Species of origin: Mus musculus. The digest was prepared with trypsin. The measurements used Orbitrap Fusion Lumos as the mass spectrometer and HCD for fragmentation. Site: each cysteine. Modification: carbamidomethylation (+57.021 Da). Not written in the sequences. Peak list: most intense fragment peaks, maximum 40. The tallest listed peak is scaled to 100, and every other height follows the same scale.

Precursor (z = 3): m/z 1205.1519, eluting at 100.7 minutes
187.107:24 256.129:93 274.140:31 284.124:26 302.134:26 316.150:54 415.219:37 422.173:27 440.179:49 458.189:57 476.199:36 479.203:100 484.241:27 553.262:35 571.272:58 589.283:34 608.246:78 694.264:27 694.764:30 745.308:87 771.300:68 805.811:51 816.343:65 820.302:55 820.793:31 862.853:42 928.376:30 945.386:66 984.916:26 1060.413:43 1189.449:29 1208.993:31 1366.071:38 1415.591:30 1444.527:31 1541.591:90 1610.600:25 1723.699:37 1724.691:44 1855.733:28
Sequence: SSVSDLVNSLTSEMLMLS(+79.97)PGS(+79.97)EEDEAHEGCSR (prob. 0.70); else SSVSDLVNS(+79.97)LTSEMLMLSPGS(+79.97)EEDEAHEGCSR (prob. 0.05); else SSVSDLVNSLTS(+79.97)EMLMLSPGS(+79.97)EEDEAHEGCSR (prob. 0.05)
Source protein: Synaptotagmin-7 (Syt7, Q9R0N7)
Location: 102-133
Species: Mus musculus
Peak annotations (best match):
479.203	y4
608.246	y5
745.308	y6
816.343	y7
945.386	y8
1060.413	y9
1189.449	y10
274.140	b3
476.199	b5
589.283	b6
694.264	y12-H3PO4 2+
1541.591	y14-H3PO4
771.300	y14-H3PO4 2+
256.129	b3-H2O
458.189	b5-H2O
571.272	b6-H2O
187.107	int(SV)
284.124	int(VSD-H2O)
302.134	int(VSD)
316.150	int(SDL)
415.219	int(VSDL)
694.764	y12-H3PO4 2+ isotope